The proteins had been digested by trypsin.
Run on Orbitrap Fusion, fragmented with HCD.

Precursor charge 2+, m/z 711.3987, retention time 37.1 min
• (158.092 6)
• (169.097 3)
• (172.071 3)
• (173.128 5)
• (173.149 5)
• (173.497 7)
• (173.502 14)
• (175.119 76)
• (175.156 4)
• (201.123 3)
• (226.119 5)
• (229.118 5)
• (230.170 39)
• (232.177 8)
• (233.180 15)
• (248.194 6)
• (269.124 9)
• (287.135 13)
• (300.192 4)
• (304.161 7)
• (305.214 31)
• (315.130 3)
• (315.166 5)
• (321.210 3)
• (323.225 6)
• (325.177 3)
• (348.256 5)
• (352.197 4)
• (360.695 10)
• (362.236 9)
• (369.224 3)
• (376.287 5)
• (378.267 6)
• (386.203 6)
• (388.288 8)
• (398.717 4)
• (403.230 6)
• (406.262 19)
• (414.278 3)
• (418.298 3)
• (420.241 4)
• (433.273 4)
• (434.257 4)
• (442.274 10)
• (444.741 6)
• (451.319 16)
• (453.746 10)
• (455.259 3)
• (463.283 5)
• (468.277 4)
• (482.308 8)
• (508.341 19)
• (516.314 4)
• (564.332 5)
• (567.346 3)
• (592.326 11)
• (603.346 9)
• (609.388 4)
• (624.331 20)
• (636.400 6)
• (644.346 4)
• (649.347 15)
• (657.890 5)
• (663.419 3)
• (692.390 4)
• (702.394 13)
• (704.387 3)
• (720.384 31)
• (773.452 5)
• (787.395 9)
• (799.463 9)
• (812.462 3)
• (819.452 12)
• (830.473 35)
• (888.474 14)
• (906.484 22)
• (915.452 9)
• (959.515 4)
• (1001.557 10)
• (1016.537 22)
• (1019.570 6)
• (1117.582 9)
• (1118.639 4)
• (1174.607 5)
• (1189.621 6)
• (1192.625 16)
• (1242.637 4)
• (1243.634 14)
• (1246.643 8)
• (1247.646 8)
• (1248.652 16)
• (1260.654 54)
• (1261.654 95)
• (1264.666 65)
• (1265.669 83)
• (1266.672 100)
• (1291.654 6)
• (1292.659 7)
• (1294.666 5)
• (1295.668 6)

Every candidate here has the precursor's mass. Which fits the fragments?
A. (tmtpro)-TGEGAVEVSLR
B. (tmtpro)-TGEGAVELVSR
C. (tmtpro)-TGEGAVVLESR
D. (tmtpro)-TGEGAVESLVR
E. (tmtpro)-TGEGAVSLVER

Answer: E
The b and y ions that match come to 12 for A, 12 for B, 12 for C, 12 for D and 18 for E.

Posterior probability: 99%
What each peak is:
y(1)-17 158.09
y(1) 175.12
y(2)-17 287.14
internal VSL 300.19
y(2) 304.16
intact tag 305.21
internal GEGA 315.13
internal GAVS 315.17
a(1) 378.27
y(3)-17 386.20
y(3) 403.23
b(1) 406.26
b(2) 463.28
y(4) 516.31
a(3) 564.33
b(3) 592.33
y(5) 603.35
b(4) 649.35
a(5) 692.39
precursor-18^2 702.39
b(5) 720.38
y(7) 773.45
y(8)-18 812.46
b(6) 819.45
y(8) 830.47
b(7)-18 888.47
b(7) 906.48
y(9) 959.52
b(8)-18 1001.56
y(10) 1016.54
b(8) 1019.57
b(9) 1118.64